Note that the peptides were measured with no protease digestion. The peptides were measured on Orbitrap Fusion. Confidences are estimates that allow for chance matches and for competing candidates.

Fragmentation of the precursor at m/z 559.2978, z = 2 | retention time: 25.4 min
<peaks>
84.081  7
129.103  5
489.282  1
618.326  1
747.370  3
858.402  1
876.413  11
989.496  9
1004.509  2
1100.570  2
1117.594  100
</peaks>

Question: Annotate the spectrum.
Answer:
489.282  y4
618.326  y5
747.370  y6
876.413  y7
989.496  y8
858.402  y7-H2O
1117.594  prec
84.081  Imm-K-NH3

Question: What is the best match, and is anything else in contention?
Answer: KLEEENRSL
Estimated probability: 99%
Also possible: none close

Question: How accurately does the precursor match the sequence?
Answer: We calculate m/z 559.2960, so the error is +3.2 ppm.